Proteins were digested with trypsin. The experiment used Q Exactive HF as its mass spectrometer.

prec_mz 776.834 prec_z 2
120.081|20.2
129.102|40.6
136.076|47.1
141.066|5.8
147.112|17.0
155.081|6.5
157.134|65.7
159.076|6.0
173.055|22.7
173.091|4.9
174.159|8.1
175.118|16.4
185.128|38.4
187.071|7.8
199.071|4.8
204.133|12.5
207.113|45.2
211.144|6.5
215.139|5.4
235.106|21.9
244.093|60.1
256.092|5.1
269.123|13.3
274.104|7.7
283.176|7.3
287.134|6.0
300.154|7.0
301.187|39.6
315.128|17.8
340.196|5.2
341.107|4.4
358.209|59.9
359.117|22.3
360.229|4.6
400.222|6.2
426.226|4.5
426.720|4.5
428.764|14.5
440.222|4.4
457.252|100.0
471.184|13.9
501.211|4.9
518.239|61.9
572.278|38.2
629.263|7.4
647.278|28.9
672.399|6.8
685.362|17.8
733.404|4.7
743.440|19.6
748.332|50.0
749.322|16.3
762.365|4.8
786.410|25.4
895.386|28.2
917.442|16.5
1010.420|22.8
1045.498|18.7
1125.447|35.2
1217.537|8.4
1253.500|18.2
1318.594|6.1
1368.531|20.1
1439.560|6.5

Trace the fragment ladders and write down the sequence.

The precursor has m/z 776.834 and charge 2+, which gives a neutral mass of 1551.653 Da.

Series: y; read from: C-terminus; start: water plus a proton (19.018):
y1 147.112: +128.094 = K
y2 204.133: +57.021 = G
y3 301.187: +97.054 = P
y4 358.209: +57.022 = G
y5 518.239: +160.030 = C(+57.02)
y6 647.278: +129.039 = E
y7 748.332: +101.054 = T
y8 895.386: +147.054 = F
y9 1010.420: +115.034 = D
y10 1125.447: +115.027 = D
y ion 1253.500: +128.053 = a gap consistent with Q, or A + G
y ion 1368.531: +115.031 = D
y ion 1439.560: +71.029 = A
Delta mass, final y ion to intact peptide (MH+): 113.10 = L/I

b series, read from the N-terminus, beginning at a proton (1.007):
b2 185.128: +184.121 = a gap consistent with A + L/I
b3 300.154: +115.026 = D

Combined: LAD<gap 128.053>DDFTEC[Carbamidomethyl]GPGK. These steps give only the mass of each gap. L is written for L/I.

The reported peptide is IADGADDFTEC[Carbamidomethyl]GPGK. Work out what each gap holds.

GA accounts for the 128.053 gap (calc. 128.059).
Its calculated mass is 1551.651 Da, and the precursor gives 1551.653.

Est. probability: 99%
Fragment ions:
imm F 120.081
y1-H2O 129.102
y1 147.112
int. GP 155.081
a2 157.134
int. AD-CO 159.076
int. DG 173.055
b2 185.128
int. AD 187.071
y2 204.133
int. ADG 244.093
y3-H2O 283.176
b3 300.154
y3 301.187
int. ADGA 315.128
y4-H2O 340.196
y4 358.209
int. DGAD 359.117
y5-NH3 501.211
y5 518.239
y6-H2O 629.263
y6 647.278
y7 748.332
y7 M+1 749.322
y8 895.386
y9 1010.420
y10 1125.447
y12 1253.500
y13 1368.531
y14 1439.560